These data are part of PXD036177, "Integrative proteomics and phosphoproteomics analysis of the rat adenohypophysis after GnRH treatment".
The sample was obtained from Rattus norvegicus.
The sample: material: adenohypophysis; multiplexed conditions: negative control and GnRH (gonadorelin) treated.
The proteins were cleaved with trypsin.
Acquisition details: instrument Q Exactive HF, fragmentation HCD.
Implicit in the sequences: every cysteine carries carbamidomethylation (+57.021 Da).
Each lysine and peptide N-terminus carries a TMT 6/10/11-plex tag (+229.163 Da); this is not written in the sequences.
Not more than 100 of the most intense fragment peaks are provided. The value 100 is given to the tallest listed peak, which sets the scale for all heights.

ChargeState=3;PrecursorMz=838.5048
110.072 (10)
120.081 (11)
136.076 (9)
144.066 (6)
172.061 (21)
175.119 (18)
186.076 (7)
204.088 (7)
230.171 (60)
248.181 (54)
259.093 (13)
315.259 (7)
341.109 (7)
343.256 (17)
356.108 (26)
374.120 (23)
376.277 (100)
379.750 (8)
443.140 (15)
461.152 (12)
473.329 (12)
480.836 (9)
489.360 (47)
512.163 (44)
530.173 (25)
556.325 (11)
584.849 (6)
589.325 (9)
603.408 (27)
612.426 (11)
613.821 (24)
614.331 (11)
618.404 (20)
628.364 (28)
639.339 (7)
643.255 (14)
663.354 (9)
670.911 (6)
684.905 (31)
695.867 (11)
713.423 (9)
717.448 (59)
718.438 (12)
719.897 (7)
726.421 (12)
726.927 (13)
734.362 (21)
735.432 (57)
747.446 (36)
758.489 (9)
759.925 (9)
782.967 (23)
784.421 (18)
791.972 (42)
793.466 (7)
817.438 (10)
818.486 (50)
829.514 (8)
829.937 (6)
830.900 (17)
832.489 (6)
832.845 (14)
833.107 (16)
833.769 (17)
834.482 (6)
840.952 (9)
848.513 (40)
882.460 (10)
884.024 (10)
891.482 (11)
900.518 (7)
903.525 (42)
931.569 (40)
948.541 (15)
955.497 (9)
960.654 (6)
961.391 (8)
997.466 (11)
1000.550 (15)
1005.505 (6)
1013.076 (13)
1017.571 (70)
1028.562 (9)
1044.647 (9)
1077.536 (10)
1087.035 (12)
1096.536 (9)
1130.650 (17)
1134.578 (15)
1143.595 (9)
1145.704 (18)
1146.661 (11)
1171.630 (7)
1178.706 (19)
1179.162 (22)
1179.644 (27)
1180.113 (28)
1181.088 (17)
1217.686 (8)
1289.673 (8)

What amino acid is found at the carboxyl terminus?
Lysine, symbol K.

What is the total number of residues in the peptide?
Length: 18 residues.

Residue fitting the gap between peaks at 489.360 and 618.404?
The gap is 129.044, which matches glutamate (E), residue mass 129.043.

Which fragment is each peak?
* 376.277 = y1+
* 489.360 = y2+
* 618.404 = y3+
* 747.446 = y4+
* 818.486 = y5+
* 931.569 = y6+
* 1044.647 = y7+
* 1145.704 = y8+
* 758.489 = b3+
* 379.750 = b3++
* 584.849 = b8++
* 628.364 = b9++
* 684.905 = b10++
* 735.432 = b11++
* 791.972 = b12++
* 848.513 = b13++
* 884.024 = b14++
* 948.541 = b15++
* 1013.076 = b16++
* 726.421 = b11-H2O++
* 782.967 = b12-H2O++
* 832.489 = parent-H2O+++
* 230.171 = tag ion
* 726.927 = b11-H2O++ isotope

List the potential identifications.
NGKPAGQGSITILAEEIK
Confidence in the match: 99%